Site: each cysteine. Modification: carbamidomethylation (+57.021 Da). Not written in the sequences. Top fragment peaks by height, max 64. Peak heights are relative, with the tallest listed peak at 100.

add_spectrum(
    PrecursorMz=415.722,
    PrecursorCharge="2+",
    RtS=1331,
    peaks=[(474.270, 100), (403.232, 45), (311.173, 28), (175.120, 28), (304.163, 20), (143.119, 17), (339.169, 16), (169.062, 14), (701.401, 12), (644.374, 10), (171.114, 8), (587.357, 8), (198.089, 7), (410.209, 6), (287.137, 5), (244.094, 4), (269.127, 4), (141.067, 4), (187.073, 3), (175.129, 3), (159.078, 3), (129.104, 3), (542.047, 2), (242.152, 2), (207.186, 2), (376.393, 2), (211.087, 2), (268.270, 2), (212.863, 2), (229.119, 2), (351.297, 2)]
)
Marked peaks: 175.12 is y1, 304.16 is y2, 403.23 is y3, 474.27 is y4, 587.36 is y5, 644.37 is y6, 701.40 is y7, 187.07 is b2, 244.09 is b3, 287.14 is y2-NH3, 169.06 is b2-H2O, 339.17 is b4-H2O, 410.21 is b5-H2O, 159.08 is a2, 143.12 is int. GL-CO, 171.11 is int. GL, 229.12 is int. VE, 242.15 is int. GLA
Rank 1: EGGLAVER
Match confidence: 99%
Calculated mass: 829.4294 Da
Share of listed intensity explained: 83%
Cleavages seen: 7 of 7
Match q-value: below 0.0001
Order taken from the database: none

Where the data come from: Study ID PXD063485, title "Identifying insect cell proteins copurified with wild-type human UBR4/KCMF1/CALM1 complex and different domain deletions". The sample comes from Trichoplusia ni. Sample details: strain: High Five cells; material: purified recombinant human UBR4/KCMF1/CALM1 complex with copurified insect proteins; extract: HisTrap affinity and size-exclusion purification. The proteins were cleaved with trypsin. The mass spectrometer used was Orbitrap Exploris 480, with HCD as the fragmentation method.